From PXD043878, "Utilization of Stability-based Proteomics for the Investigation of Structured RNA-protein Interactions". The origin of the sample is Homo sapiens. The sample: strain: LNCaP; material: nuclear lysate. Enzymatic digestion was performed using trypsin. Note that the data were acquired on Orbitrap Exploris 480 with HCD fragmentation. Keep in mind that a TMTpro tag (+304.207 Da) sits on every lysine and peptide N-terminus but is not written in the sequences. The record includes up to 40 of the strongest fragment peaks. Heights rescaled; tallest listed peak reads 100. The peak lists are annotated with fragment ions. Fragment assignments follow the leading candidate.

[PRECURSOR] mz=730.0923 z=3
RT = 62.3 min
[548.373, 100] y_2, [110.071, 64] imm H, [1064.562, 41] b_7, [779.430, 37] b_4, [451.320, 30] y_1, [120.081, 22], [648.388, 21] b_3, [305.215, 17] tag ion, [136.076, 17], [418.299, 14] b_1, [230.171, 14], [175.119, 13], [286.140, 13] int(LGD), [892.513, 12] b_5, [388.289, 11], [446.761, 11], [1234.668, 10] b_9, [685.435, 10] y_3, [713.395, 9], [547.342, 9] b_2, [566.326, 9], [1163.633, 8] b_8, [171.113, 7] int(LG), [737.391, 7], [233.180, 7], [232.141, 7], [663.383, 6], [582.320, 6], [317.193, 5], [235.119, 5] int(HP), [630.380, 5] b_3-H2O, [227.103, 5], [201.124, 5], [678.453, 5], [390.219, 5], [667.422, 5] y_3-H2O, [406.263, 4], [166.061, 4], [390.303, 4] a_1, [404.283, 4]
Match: IETMLGDVAVAVHPK
Reliability: 0.99
PTMs: only the fixed ones; Monoisotopic mass: 2187.2583 Da; Precursor mass error: -1.5 ppm; Explained intensity: 70%; Bonds covered: 11 of 14; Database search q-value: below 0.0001